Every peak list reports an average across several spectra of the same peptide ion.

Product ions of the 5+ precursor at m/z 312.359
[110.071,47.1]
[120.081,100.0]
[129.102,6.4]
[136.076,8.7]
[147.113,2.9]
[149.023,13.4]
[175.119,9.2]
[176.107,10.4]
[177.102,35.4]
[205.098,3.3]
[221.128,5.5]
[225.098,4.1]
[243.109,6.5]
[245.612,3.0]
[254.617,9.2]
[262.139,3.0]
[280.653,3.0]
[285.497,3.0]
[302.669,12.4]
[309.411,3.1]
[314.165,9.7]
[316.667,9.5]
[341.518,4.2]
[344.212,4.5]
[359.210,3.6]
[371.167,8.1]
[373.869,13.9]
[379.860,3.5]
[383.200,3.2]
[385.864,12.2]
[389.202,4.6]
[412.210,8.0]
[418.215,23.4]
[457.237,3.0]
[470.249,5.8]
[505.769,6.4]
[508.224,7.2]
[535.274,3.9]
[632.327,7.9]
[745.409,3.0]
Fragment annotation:
* 110.071 = imm H
* 120.081 = imm F
* 177.102 = a2+
* 205.098 = b2+
* 225.098 = y2-H2O+
* 243.109 = y2+
* 245.612 = y5-H2O++
* 254.617 = y5++
* 371.167 = y4+
* 385.864 = y11+++
* 418.215 = y12+++
* 508.224 = y5+
* 632.327 = int(PSRPGH)
Ranked matches:
* GFTPSRPGHLHGAHS (90%)
PTMs: none | Molecular formula: C68H100N24O19 | Calculated monoisotopic mass: 1556.7597 Da | Share of listed intensity explained: 61% | Protein: D-amino acid dehydrogenase (dadA, P0A6J5) | Protein's organism: Escherichia coli

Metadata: Taxon: Escherichia coli. MS/MS fragmentation: HCD.